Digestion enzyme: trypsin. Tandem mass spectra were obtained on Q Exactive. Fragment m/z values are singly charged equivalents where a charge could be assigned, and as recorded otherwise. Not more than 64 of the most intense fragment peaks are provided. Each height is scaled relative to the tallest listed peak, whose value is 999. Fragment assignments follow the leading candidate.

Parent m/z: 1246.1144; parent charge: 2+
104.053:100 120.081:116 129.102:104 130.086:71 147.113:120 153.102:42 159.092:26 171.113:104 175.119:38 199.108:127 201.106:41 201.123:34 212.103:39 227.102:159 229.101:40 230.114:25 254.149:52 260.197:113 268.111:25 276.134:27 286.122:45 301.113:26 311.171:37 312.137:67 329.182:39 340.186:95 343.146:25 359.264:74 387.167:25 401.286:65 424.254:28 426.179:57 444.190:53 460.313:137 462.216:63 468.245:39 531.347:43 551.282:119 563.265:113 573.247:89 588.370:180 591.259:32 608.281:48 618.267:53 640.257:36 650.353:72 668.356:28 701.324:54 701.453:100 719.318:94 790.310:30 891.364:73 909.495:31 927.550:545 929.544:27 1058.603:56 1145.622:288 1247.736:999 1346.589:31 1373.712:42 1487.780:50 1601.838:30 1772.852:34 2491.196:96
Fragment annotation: y1 +K at 147.11 | y2 +I at 260.20 | y3 +V at 359.26 | y4 +T at 460.31 | y5 +A at 531.35 | y6 +G at 588.37 | y7 +L at 701.45 | y9 +PE at 927.55 | y11 +SM at 1145.62 | y14 +NEV at 1487.78 | b2 +TP at 199.11 | b4 +MG at 387.17 | b5 +G at 444.19 | b6 +F at 591.26 | b7 +Q at 719.32 | b9 +GD at 891.36 | b13 at 1346.59 | y1-H2O at 129.10 | y1-NH3 at 130.09 | b3-H2O at 312.14 | b5-H2O at 426.18 | b6-H2O at 573.25 | a2 at 171.11 | a6 at 563.27 | int PM-CO at 201.11 | int TV at 201.12 | int GAT-H2O at 212.10 | int PE at 227.10 | int PM at 229.10 | int GAT at 230.11 | int FQ at 276.13 | int PMG at 286.12 | int QGD at 301.11 | int GATV at 329.18 | int PEL at 340.19 | int PELGA at 468.25 | int PMGGFQ at 618.27 | imm. M at 104.05 | imm. F at 120.08
Peptide call: TPMGGFQGDLNEVSMPELGATVIK
How sure: confident, 99%
Modifications: none | Chemical formula: C108H175N27O36S2 | Precursor mass error: +0.3 ppm | Intensity explained: 63% | Cleavages seen: 16 of 23 | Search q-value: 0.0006